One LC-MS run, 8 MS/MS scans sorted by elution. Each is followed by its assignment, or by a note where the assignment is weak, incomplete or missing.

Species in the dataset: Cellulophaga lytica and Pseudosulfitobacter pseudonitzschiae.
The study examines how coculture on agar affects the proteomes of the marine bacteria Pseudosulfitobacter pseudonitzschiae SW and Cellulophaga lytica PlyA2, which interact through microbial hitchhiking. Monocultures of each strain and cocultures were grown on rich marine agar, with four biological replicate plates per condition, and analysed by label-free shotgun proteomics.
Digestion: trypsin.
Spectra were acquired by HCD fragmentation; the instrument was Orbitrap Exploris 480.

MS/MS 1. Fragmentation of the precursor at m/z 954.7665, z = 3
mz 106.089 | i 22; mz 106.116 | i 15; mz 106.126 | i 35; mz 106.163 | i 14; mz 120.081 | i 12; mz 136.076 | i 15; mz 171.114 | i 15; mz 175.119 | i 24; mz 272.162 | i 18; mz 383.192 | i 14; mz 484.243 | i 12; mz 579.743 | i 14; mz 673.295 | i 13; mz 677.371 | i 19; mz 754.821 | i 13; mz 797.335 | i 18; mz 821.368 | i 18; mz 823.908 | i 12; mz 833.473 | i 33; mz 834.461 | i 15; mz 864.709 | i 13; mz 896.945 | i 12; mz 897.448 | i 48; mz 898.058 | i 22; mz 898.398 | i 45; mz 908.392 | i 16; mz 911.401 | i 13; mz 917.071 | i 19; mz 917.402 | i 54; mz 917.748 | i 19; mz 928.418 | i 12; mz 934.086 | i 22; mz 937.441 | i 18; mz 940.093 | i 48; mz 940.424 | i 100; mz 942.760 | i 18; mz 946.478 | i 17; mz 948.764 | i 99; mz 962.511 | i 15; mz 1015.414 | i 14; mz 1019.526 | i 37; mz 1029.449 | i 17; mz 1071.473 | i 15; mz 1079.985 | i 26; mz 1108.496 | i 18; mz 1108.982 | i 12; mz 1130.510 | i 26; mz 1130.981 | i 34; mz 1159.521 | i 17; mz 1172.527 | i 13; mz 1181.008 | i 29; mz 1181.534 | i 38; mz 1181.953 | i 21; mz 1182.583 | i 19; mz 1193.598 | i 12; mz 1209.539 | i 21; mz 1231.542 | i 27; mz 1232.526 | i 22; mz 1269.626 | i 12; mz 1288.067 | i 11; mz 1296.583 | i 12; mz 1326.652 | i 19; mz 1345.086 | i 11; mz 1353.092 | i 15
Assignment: LGTETTTTSVENTYGSYGEGVNFQLR plus a calcium ion in place of two protons (+37.947 Da), site not determined, 90%
Observed mass: 2861.278 Da
Peaks accounted for: {"prec-H2O+++": 948.764, "y25+++ M+1": 917.402, "y24+++ M+1": 898.398, "y9": 1019.526, "y7": 833.473, "y21++": 1181.008, "y22++": 1231.542, "y19++": 1079.985, "y20++": 1130.510, "y1": 175.119, "y24+++": 898.058, "y12": 1326.652, "y5": 677.371, "y25+++": 917.071, "y10": 1182.583, "b3": 272.162, "y18++": 1029.449, "b2": 171.114, "y19-NH3++": 1071.473, "imm(Y)": 136.076, "y8": 962.511, "b4-H2O": 383.192, "y21-NH3++": 1172.527, "y11": 1269.626, "b5-H2O": 484.243, "imm(F)": 120.081}

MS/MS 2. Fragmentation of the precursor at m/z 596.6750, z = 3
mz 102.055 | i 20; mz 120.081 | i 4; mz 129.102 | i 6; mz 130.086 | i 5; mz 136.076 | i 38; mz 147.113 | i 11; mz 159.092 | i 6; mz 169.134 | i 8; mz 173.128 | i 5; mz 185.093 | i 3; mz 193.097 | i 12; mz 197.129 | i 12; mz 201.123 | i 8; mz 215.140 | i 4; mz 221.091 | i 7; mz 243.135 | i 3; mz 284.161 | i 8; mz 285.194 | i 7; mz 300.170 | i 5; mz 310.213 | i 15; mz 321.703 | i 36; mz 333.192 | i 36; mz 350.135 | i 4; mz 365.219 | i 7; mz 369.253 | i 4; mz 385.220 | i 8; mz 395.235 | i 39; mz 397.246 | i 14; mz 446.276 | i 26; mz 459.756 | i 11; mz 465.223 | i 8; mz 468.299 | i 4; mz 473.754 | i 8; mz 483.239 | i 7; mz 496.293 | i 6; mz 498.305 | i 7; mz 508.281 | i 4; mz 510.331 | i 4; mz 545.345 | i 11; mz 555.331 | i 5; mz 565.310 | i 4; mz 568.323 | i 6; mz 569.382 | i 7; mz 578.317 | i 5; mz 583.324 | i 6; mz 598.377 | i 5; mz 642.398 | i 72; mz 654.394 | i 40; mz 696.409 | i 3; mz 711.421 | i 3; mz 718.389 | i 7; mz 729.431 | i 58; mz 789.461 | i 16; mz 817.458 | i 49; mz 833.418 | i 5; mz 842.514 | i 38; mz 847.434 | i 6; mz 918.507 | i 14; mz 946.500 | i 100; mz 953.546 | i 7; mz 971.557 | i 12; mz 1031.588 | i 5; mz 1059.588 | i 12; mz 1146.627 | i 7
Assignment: LDRLVGYELSPVLWK, 99%
PTMs: none
Chemical formula: C85H134N20O22
Bonds covered: 11 of 14
Observed mass: 1787.003 Da
Peaks accounted for: {"b8": 946.500, "y5": 642.398, "y6": 729.431, "b7": 817.458, "b6": 654.394, "imm(Y)": 136.076, "y7": 842.514, "y5++": 321.703, "y2": 333.192, "y3": 446.276, "imm(E)": 102.055, "a7": 789.461, "int PVL": 310.213, "a8": 918.507, "int LSPV": 397.246, "int GY-CO": 193.097, "int PV": 197.129, "b9": 1059.588, "y8": 971.557, "y4": 545.345, "y1": 147.113, "a2": 201.123, "b8++": 473.754, "int SPV": 284.161, "int PV-CO": 169.134, "b3": 385.220, "y8-H2O": 953.546, "int GY": 221.091, "y6++": 365.219, "b4": 498.305, "b10": 1146.627, "int PVLW": 496.293, "y1-H2O": 129.102, "imm(W)": 159.092, "a9": 1031.588, "y1-NH3": 130.086, "int LW": 300.170, "int EL-CO": 215.140, "int GYE": 350.135, "y6-H2O": 711.421, "int EL": 243.135, "int SP": 185.093}

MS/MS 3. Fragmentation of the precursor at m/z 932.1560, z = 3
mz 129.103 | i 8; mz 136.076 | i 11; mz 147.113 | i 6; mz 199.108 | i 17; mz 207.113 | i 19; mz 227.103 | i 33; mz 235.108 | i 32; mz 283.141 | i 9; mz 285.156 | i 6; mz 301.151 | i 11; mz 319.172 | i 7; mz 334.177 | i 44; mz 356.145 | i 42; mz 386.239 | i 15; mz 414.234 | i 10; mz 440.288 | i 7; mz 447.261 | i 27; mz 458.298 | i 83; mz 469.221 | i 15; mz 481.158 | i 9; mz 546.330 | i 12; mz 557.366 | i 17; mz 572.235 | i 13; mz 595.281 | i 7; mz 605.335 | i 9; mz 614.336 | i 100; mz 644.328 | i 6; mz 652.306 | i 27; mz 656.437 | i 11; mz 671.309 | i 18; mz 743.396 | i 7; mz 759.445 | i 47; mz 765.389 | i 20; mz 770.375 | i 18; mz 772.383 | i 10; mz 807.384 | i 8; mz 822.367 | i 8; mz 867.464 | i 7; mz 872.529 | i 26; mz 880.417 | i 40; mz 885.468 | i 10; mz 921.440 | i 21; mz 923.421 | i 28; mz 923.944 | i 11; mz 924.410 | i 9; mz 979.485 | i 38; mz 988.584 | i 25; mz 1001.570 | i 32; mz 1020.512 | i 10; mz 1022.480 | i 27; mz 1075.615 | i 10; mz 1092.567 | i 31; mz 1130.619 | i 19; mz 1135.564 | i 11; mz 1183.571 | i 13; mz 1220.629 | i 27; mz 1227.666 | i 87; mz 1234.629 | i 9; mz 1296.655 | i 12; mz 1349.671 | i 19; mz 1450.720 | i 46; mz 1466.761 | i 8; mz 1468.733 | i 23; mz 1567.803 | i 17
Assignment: SFVLVTNKVSYDDVPEEICVVPTIK, 90%
Observed mass: 2793.446 Da
Peaks accounted for: {"y11++": 614.336, "y11": 1227.666, "y4": 458.298, "y7": 759.445, "b13-H2O": 1450.720, "b3": 334.177, "int PEE": 356.145, "int PE": 227.103, "b2": 235.108, "y9": 1001.570, "b4": 447.261, "y8": 872.529, "b9": 988.584, "b13": 1468.733, "a2": 207.113, "y10": 1130.619, "int PEEICV": 671.309, "y5": 557.366, "int PT": 199.108, "b14": 1567.803, "int PEEIC": 572.235, "b5": 546.330, "imm(Y)": 136.076, "y6": 656.437, "b10": 1075.615, "y11-H2O++": 605.335, "int SYDD": 481.158, "y1-H2O": 129.103, "y4-H2O": 440.288, "y1": 147.113}

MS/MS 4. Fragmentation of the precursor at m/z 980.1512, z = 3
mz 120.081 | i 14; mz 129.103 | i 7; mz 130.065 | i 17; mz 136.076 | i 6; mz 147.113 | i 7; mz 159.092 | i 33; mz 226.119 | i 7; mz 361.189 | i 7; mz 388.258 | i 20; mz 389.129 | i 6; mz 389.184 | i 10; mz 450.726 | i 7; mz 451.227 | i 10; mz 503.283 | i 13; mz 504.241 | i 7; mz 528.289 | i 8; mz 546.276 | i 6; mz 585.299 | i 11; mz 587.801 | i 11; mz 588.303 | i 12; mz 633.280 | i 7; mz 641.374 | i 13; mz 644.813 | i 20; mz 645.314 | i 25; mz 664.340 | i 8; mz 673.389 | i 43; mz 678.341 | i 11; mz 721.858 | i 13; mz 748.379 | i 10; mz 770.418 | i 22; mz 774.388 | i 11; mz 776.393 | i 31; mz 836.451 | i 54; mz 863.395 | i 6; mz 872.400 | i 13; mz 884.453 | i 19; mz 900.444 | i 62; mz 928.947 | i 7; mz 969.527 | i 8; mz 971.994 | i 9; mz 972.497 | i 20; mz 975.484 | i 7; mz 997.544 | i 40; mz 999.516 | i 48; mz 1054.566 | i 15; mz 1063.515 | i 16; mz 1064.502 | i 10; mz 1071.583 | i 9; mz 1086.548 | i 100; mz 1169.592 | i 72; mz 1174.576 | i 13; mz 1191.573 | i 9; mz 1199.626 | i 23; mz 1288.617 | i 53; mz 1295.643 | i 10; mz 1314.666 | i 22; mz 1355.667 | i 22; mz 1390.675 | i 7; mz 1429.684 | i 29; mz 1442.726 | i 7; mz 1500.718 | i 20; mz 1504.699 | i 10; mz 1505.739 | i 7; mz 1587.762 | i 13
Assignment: SAEKFNVPVVCFIDTPGAYPGIEAEER, 90%
Observed mass: 2937.432 Da
Peaks accounted for: {"y8": 900.444, "y12": 1288.617, "b7": 776.393, "y12++ M+1": 645.314, "y12++": 644.813, "y9": 1063.515, "b10-NH3": 1054.566, "imm(F)": 120.081, "b11": 1174.576, "b11++ M+1": 588.303, "b11++": 587.801, "int PGAY": 389.184, "y14": 1504.699, "y11": 1191.573, "b10": 1071.583, "y5": 633.280, "y8++": 450.726, "y25++": 1390.675, "y4": 504.241, "int PGA": 226.119, "int FNV": 361.189, "imm(Y)": 136.076, "int PVVCF": 546.276}

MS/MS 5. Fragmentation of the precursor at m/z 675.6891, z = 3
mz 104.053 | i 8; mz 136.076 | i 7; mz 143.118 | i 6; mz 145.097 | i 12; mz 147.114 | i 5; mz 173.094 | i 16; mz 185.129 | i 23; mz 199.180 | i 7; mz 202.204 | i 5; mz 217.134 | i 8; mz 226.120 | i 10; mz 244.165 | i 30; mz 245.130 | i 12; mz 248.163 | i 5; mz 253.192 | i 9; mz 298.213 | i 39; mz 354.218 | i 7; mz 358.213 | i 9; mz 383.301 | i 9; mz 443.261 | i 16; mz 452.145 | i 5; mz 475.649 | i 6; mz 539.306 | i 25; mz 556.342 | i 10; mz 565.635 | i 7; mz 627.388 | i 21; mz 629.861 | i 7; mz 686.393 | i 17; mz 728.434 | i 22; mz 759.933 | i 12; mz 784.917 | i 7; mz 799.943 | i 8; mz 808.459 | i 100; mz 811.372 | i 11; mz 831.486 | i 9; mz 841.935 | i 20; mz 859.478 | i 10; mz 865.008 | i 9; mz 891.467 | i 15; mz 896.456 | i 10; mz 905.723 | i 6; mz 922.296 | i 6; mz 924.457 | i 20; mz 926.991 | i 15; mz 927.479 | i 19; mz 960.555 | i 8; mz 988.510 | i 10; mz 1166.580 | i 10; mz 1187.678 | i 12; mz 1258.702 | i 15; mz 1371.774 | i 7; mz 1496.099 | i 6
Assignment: unknown
Observed mass: 2024.045 Da

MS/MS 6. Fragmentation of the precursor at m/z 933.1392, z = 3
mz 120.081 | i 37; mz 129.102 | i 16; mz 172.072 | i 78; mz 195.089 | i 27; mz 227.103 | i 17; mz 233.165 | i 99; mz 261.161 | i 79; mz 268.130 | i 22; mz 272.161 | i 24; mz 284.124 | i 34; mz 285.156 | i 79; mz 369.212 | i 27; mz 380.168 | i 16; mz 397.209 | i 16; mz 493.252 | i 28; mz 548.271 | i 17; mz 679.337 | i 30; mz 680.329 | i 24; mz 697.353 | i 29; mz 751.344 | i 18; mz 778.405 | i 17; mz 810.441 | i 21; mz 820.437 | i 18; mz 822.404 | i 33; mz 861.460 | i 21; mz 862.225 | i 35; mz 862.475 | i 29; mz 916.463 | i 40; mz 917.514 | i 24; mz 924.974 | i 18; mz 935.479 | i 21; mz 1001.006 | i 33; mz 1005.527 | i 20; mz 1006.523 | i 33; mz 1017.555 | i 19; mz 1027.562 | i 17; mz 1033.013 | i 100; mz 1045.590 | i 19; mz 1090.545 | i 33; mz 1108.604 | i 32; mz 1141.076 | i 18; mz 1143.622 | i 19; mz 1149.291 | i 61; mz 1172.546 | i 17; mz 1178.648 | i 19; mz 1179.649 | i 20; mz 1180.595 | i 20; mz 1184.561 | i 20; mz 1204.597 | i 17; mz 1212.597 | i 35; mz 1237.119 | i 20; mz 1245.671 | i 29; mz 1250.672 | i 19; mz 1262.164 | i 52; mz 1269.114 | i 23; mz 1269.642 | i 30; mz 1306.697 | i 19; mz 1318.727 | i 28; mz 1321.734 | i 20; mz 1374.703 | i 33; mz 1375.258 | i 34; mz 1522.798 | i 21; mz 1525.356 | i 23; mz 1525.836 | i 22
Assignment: FIIGSTNPSSENLMEMLLM[Oxidation]LDAAKR, 50%; or FIIGSTNPSSENLMEM[Oxidation]LLMLDAAKR, 5%
Observed mass: 2796.396 Da
Peaks accounted for, assuming the first: {"y18++": 1033.013, "a2": 233.165, "b2": 261.161, "imm(F)": 120.081, "y22++": 1212.597, "y23++": 1269.114, "y11": 1306.697, "y7": 820.437}

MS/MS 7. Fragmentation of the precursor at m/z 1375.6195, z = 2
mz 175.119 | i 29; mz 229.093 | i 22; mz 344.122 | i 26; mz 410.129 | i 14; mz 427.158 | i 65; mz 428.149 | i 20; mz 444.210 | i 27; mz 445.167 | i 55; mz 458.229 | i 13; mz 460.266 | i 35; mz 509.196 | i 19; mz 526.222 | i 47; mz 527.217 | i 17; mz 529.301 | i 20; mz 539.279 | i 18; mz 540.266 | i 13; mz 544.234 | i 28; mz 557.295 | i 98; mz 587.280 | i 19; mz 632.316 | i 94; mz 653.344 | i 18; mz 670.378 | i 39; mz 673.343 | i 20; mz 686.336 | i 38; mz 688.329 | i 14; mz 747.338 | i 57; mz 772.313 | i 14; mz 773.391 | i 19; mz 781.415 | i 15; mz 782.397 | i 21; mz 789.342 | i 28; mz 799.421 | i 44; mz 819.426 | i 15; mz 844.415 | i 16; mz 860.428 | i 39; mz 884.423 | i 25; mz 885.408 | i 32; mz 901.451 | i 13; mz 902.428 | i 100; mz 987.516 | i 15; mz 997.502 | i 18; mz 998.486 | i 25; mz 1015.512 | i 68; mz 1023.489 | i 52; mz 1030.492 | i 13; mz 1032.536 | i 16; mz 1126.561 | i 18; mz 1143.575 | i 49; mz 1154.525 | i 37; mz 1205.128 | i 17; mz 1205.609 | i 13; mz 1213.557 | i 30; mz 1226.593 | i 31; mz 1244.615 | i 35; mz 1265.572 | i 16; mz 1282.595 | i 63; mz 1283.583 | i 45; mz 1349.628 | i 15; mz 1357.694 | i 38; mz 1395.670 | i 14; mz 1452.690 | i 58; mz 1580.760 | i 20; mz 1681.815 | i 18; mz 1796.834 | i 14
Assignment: NNDTVFDFDTQGIQMYIDGDWVR as its M+1 isotope, 99%
PTMs: none
Chemical formula: C121H173N31O41S
Bonds covered: 17 of 22
Observed mass: 2749.224 Da (M+1 peak)
Peaks accounted for: {"y5": 632.316, "b4-H2O": 427.158, "y10": 1282.595, "y12": 1452.690, "y6": 747.338, "b4": 445.167, "y8": 1023.489, "b5-H2O": 526.222, "y7": 860.428, "y9": 1154.525, "y3": 460.266, "y1": 175.119, "b5": 544.234, "b3": 344.122, "b2": 229.093, "b4-NH3": 428.149, "y13": 1580.760, "y14": 1681.815, "b5-NH3": 527.217, "y10-NH3": 1265.572, "y15": 1796.834, "y11": 1395.670}

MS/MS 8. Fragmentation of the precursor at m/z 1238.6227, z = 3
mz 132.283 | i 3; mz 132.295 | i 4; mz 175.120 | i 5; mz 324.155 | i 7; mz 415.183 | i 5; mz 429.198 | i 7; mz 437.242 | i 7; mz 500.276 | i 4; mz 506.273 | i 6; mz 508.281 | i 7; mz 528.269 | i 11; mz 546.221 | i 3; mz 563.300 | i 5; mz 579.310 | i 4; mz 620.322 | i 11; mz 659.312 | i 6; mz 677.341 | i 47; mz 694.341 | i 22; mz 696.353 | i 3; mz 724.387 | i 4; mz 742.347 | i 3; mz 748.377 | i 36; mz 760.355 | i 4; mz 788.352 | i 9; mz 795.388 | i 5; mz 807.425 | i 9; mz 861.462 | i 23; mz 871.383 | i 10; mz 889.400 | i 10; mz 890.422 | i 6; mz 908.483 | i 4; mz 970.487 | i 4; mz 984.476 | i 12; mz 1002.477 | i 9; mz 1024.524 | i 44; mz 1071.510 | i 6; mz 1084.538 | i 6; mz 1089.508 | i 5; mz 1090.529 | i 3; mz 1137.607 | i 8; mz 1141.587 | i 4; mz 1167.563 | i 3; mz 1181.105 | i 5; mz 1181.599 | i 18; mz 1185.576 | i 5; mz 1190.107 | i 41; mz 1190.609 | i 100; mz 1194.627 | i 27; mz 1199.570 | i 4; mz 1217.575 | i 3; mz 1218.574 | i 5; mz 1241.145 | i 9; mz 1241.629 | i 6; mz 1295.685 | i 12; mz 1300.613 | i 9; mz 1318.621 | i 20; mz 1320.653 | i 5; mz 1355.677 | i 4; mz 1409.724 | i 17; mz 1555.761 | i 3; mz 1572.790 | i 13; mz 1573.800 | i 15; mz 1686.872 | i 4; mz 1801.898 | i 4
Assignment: IEDAVMETLSQTP[Oxidation]PELAADIYNTGIYLAGGGSMLR as its M+1 isotope, 80%; or IEDAVMETLSQTPP[Oxidation]ELAADIYNTGIYLAGGGSMLR as its M+1 isotope, 10%
Observed mass: 3712.846 Da (M+1 peak)
Peaks accounted for, assuming the first: {"y7": 677.341, "y10": 1024.524, "y8": 748.377, "y12": 1194.627, "y9": 861.462, "b12": 1318.621, "y14": 1409.724, "y15 M+1": 1573.800, "y15": 1572.790, "y13": 1295.685, "b9-H2O": 984.476, "b5": 528.269, "y6": 620.322, "b8": 889.400, "b8-H2O": 871.383, "b7": 788.352, "b12-H2O": 1300.613, "b9": 1002.477, "y11": 1137.607, "b4": 429.198, "b10-H2O": 1071.510, "b6": 659.312, "y21-NH3++": 1084.538, "y4": 506.273, "y1": 175.120, "y5": 563.300, "int EDAV": 415.183, "b11 M+1": 1218.574, "b10": 1089.508, "y22++": 1141.587, "a5": 500.276, "b11-H2O": 1199.570, "a7": 760.355, "y15-NH3": 1555.761, "b11": 1217.575, "y14-H2O++": 696.353}